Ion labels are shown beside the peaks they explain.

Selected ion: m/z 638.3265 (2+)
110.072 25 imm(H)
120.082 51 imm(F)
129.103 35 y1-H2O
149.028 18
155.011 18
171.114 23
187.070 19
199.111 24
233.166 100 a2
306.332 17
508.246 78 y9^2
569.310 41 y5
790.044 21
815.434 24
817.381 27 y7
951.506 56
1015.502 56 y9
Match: FIPTTM[+15.9949]PSHTK
P(correct): 0.90
Chemical formula: C57H90N14O17S; Calculated mass: 1274.6329 Da; Error: +4.3 ppm; Explained intensity: 65%; Bonds covered: 3 of 10; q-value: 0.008; From protein: Mitochondrial inner membrane i-AAA protease supercomplex subunit MGR1 (MGR1, P25573); Protein's organism: Saccharomyces cerevisiae; Neutral mass: 1274.638 Da; Order not fixed by the main ion series: F1-I2, P3-T4, T5-M6, P7-K11

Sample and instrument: Sampled organism(s): Saccharomyces cerevisiae. Sample details: material: mitochondria; genotype: fmp40 deletion; method: Orbitrap Exploris 480, DDA positive mode. Enzymatic digestion was performed using trypsin. MS/MS fragmentation: HCD.